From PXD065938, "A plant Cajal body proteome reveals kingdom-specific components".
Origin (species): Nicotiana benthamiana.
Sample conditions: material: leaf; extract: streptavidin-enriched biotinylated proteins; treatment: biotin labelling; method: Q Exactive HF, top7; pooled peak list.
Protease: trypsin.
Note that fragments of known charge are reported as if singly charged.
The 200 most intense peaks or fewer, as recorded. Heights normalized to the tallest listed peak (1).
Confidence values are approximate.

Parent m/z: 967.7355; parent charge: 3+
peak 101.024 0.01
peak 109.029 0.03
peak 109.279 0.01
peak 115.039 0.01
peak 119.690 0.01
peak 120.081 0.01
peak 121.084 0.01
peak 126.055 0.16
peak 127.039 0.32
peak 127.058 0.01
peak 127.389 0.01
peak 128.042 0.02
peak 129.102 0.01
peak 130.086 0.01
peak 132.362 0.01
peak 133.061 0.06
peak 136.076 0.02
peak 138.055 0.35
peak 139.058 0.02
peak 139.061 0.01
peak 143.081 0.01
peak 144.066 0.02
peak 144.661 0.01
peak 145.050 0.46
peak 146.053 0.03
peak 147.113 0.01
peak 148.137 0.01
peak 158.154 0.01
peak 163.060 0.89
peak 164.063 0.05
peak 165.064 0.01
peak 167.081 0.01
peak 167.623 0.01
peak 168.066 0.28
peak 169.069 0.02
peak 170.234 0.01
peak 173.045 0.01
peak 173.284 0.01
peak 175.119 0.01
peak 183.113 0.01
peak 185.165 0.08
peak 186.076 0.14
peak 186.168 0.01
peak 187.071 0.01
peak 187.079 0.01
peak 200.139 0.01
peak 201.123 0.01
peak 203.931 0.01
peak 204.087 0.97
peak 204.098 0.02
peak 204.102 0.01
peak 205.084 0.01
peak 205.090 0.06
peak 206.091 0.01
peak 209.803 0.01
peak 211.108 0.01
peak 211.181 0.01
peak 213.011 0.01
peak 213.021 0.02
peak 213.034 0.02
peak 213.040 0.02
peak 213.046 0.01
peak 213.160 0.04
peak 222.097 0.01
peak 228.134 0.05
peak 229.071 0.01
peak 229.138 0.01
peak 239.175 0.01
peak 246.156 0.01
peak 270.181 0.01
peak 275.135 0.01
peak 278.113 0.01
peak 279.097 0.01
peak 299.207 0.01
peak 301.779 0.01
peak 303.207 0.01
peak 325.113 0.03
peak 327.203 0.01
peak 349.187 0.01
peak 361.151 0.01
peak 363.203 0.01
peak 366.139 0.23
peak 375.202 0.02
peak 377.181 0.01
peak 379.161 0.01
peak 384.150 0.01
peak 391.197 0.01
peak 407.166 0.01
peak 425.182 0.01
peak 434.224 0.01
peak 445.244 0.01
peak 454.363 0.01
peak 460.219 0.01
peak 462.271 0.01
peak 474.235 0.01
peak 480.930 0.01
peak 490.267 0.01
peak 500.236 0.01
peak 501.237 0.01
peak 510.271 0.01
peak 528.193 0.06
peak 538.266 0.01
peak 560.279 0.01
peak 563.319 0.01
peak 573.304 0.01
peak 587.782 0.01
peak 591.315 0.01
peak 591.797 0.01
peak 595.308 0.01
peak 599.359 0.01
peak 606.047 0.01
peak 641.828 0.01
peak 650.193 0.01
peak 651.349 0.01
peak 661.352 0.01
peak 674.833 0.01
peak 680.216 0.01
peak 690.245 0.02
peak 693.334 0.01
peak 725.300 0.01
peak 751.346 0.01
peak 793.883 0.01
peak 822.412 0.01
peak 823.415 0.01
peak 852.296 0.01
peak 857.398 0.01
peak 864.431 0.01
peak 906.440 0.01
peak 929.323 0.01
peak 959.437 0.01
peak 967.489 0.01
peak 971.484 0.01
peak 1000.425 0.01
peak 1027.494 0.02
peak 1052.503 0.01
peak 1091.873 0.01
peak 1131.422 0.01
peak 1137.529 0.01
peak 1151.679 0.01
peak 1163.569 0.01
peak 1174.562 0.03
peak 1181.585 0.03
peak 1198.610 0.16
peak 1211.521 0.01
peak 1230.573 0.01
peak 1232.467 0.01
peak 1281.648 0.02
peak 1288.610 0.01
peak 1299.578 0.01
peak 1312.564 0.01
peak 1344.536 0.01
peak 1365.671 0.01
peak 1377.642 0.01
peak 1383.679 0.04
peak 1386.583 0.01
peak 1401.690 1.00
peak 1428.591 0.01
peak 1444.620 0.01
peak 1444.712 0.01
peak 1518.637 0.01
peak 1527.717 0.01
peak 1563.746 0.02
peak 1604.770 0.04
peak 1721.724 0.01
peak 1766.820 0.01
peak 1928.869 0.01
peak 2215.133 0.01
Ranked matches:
1. INFYLN[Glycan:HexNAc2Hex8]GTEK (0.90)
Formula: C119H189N15O67 | Monoisotopic mass: 2900.1843 Da | Precursor mass error: +0.1 ppm | Intensity explained: 55% | Backbone bonds with an ion: 3 of 9 | Observed mass: 2900.185 Da
Peaks accounted for: 129.102 (y1-H2O) | 136.076 (imm. Y) | 138.055 (ox HexNAc fragment) | 139.058 (ox HexNAc fragment iso1) | 144.066 (ox HexNAc fragment) | 168.066 (ox HexNAc-2H2O) | 169.069 (ox HexNAc-2H2O iso1) | 186.076 (ox HexNAc-H2O) | 187.079 (ox HexNAc-H2O iso1) | 204.087 (ox HexNAc) | 228.134 (b2) | 229.138 (b2 iso1) | 366.139 (ox HexHexNAc) | 375.202 (b3) | 391.197 (internal YLN) | 425.182 (internal NFY) | 434.224 (y4) | 528.193 (ox Hex2HexNAc) | 538.266 (internal NFYL) | 1198.610 (Y0) | 1401.690 (Y1) | 1604.770 (Y2) | 1766.820 (Y3)